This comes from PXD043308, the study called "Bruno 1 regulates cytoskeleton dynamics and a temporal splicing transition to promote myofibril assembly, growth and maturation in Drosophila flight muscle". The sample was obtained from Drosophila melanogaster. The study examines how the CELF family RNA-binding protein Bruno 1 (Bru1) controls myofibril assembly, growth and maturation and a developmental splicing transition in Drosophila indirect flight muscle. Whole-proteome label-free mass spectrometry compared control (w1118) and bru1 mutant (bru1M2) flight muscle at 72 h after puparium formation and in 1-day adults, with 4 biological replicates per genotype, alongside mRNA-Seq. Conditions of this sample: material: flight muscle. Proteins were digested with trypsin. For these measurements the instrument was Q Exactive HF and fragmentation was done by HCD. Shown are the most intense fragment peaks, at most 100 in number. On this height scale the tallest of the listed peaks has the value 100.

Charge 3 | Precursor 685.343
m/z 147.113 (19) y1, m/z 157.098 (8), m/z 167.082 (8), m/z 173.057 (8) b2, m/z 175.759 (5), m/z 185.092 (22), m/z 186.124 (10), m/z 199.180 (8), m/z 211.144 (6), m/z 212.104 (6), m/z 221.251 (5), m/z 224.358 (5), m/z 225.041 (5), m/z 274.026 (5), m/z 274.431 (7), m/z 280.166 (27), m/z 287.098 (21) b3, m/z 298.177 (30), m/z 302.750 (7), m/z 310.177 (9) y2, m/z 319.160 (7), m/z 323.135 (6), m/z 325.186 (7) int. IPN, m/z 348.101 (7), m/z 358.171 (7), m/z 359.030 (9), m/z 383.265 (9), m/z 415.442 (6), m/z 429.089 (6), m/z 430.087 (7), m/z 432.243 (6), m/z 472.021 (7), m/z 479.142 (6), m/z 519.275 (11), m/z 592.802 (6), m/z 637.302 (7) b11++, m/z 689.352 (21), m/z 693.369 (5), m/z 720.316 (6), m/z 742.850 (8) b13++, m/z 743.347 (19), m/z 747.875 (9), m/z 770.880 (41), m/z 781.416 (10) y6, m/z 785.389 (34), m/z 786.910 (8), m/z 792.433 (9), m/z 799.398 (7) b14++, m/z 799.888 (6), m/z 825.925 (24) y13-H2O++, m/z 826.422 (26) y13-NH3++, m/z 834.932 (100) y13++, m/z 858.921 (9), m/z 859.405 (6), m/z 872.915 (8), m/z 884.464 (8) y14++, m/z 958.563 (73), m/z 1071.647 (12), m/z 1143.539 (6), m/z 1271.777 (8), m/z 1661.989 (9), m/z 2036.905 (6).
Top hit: GDNVPIFLHEIPNLFYK plus a potassium ion in place of a proton (+37.956 Da), site not determined (confidence 0.90)
Protein: GM14349p (anon-WO0153538.36, Q9VAC1); Organism: Drosophila melanogaster; Observed mass: 2053.007 Da